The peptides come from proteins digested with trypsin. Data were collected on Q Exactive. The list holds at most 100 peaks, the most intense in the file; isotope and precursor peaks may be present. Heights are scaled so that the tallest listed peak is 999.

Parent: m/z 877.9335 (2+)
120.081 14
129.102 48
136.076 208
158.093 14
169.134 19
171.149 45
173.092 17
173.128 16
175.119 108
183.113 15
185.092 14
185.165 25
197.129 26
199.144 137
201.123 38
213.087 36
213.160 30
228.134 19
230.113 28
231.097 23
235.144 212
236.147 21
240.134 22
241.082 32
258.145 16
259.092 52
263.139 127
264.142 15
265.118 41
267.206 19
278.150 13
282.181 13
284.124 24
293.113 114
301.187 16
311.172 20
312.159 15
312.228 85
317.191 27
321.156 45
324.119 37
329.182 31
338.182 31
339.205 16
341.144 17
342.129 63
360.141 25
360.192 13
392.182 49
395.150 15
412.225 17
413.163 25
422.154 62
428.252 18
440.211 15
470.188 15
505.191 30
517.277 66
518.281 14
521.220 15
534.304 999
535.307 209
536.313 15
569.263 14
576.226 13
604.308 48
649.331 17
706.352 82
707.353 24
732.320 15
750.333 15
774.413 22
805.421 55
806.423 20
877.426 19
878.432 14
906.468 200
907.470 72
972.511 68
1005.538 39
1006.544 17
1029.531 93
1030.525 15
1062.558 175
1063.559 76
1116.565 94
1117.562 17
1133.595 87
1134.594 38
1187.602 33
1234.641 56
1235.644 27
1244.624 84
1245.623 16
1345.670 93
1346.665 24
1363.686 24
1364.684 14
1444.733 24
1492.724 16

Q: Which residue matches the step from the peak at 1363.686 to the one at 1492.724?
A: Observed difference: 129.038. Matching residue: glutamate (E). Residue mass: 129.043.

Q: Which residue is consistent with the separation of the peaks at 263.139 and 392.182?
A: Here the gap is 129.043, a match for glutamate (E) with its residue mass of 129.043.

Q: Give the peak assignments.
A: [(136.076, "immonium Y"), (158.093, "y1-NH3"), (169.134, "internal PV-CO"), (173.092, "internal TA"), (173.128, "internal VT-CO"), (175.119, "y1"), (183.113, "internal VT-H2O"), (185.092, "internal DP-CO"), (197.129, "internal PV"), (201.123, "internal VT"), (213.087, "internal DP"), (228.134, "internal AGV"), (230.113, "internal TAG"), (231.097, "internal ET"), (235.144, "a2"), (236.147, "a2 iso1"), (240.134, "internal GVT-H2O"), (241.082, "internal EE-H2O"), (258.145, "internal GVT"), (259.092, "internal EE"), (263.139, "b2"), (264.142, "b2 iso1"), (265.118, "internal YE-CO"), (293.113, "internal YE"), (321.156, "y2-NH3"), (329.182, "internal TAGV"), (338.182, "y2"), (342.129, "internal EET-H2O"), (360.141, "internal EET"), (360.192, "internal PVY"), (392.182, "b3"), (422.154, "internal YEE"), (517.277, "y4-NH3"), (518.281, "y4-NH3 iso1"), (521.220, "b4"), (534.304, "y4"), (535.307, "y4 iso1"), (536.313, "y4 iso2"), (649.331, "y5"), (706.352, "y6"), (707.353, "y6 iso1"), (732.320, "b7-H2O"), (750.333, "b7"), (805.421, "y7"), (806.423, "y7 iso1"), (906.468, "y8"), (907.470, "y8 iso1"), (1005.538, "y9"), (1006.544, "y9 iso1"), (1062.558, "y10"), (1063.559, "y10 iso1"), (1116.565, "y11-NH3"), (1117.562, "y11-NH3 iso1"), (1133.595, "y11"), (1134.594, "y11 iso1"), (1234.641, "y12"), (1235.644, "y12 iso1"), (1345.670, "y13-H2O"), (1346.665, "y13-H2O iso1"), (1363.686, "y13"), (1364.684, "y13 iso1"), (1492.724, "y14")]

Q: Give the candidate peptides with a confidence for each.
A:
* VYEETAGVTVGDPVYR | very strong, 99%